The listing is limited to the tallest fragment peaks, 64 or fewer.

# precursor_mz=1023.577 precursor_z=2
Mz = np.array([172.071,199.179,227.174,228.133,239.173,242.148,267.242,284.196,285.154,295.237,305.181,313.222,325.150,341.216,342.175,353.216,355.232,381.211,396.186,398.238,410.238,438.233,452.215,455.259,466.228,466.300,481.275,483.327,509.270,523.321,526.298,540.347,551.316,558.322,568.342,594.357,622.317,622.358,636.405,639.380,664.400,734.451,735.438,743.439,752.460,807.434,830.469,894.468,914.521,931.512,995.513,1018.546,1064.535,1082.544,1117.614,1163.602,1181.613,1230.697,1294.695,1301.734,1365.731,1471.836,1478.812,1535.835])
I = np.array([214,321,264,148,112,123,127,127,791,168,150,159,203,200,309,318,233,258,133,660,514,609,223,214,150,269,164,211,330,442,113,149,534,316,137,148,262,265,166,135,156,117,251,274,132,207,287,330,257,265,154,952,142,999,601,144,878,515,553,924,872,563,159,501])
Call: ILNGLGIAIVSTSK[+57.0215]GLM[+15.9949]TGK
Conf.: 0.75
Alternatives: other, 0.25
Precursor neutral mass: 2045.139 Da
Labelled peaks:
y3+ +TGK	305.181
y4+ +M[+15.9949]	452.215
y6+ +GL	622.317
y7+ +K[+57.0215]	807.434
y8+ +S	894.468
y9+ +T	995.513
y10+ +S	1082.544
y11+ +V	1181.613
y12+ +I	1294.695
y13+ +A	1365.731
y14+ +I	1478.812
y15+ +G	1535.835
b2+ +IL	227.174
b3+ +N	341.216
b4+ +G	398.238
b6+ +LG	568.342
b8+ +IA	752.460
y6-CH4SO+	558.322
y7-CH4SO+	743.439
y8-CH4SO+	830.469
y9-CH4SO+	931.512
y10-CH4SO+	1018.546
y10-H2O+	1064.535
y11-CH4SO+	1117.614
y11-H2O+	1163.602
y12-CH4SO+	1230.697
y13-CH4SO+	1301.734
y15-CH4SO+	1471.836
b4-NH3+	381.211
b6-NH3+	551.316
b7-NH3+	664.400
b8-H2O+	734.451
b8-NH3+	735.438
a2+	199.179
a3+	313.222
a6+	540.347
internal NG	172.071
internal LN	228.133
internal GIA	242.148
internal LGI	284.196
internal LNG	285.154
internal NGLG	342.175
internal LGIA	355.232

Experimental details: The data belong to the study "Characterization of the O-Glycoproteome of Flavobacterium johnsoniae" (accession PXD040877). The origin of the sample is Flavobacterium johnsoniae UW101. Experimental condition: strain: UW101; material: soluble fraction; extract: SDS-PAGE gel bands, trypsin digest. Enzyme used for proteolysis: trypsin. Run on Orbitrap Fusion Lumos.